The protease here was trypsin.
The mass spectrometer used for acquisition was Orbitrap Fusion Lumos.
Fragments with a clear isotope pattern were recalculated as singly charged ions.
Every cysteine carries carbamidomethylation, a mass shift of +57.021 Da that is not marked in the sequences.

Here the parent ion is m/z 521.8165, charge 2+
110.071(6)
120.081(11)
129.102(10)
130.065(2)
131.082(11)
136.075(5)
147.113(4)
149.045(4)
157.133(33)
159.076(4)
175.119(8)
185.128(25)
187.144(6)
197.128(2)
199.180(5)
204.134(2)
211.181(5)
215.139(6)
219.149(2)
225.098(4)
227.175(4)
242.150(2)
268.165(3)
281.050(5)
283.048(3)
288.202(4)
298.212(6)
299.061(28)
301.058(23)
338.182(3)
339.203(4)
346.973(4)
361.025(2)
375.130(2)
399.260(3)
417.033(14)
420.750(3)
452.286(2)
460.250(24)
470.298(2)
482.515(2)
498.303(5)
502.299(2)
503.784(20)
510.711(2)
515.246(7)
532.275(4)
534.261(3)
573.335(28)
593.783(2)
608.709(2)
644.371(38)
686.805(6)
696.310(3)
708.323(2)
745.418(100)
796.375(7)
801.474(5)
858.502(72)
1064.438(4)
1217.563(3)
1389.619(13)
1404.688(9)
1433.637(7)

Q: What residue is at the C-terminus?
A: R = arginine.

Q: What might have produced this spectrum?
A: AIITALGVER, very high

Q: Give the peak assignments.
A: 745.418 [y7]; 858.502 [y8]; 644.371 [y6]; 157.133 [a2]; 573.335 [y5]; 185.128 [b2]; 460.250 [y4]; 175.119 [y1]; 215.139 [int. IT]; 187.144 [int. IT-28]; 298.212 [b3]; 199.180 [int. II-28]; 227.175 [int. II]; 399.260 [b4]; 420.750 [y8-18^2+]; 452.286 [b5-18]; 242.150 [int. ALG]; 470.298 [b5]; 197.128 [int. IT-18]

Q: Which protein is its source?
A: Stalled ribosome sensor GCN1 (GCN1, Q92616), residues 1872 to 1881.